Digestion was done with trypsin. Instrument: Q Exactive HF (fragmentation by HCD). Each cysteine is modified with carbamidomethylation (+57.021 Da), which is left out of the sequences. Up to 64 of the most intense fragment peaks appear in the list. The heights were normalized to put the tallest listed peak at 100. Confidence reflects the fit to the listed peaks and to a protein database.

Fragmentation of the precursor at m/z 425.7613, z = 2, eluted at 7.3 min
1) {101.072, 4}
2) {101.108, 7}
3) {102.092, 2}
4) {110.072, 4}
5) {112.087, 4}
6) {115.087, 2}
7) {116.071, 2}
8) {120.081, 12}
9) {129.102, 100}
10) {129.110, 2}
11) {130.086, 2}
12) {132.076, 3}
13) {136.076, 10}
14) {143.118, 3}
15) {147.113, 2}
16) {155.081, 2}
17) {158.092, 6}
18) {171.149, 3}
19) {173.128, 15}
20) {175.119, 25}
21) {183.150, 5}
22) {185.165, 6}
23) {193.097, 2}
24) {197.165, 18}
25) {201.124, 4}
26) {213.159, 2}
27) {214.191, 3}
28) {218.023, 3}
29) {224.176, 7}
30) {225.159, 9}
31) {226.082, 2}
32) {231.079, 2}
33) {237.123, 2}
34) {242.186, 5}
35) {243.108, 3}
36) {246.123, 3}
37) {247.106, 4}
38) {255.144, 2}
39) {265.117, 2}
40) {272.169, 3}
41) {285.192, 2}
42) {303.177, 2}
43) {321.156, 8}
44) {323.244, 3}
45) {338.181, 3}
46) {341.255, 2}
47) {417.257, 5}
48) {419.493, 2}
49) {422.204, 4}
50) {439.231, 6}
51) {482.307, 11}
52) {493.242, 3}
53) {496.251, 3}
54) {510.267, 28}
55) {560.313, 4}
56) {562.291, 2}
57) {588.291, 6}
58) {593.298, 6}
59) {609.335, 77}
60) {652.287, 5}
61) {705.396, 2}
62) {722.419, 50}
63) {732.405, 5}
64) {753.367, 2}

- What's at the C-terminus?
  It is arginine (R).

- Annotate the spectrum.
  609.34 -> y5, 722.42 -> y6, 510.27 -> y4, 175.12 -> y1, 136.08 -> imm Y, 225.16 -> b2-NH3, 321.16 -> y2-NH3, 224.18 -> b2-H2O, 101.11 -> a1, 439.23 -> y3, 185.17 -> internal LV-CO, 158.09 -> y1-NH3, 242.19 -> b2, 112.09 -> imm R-NH3, 422.20 -> y3-NH3, 247.11 -> internal TY-H2O, 323.24 -> b3-H2O, 338.18 -> y2, 214.19 -> a2, 493.24 -> y4-NH3, 341.26 -> b3, 265.12 -> internal TY, 213.16 -> internal LV, 237.12 -> internal TY-CO, 705.40 -> y6-NH3

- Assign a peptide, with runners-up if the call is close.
  KLVATYR, 99%

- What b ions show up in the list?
  b2 and b3.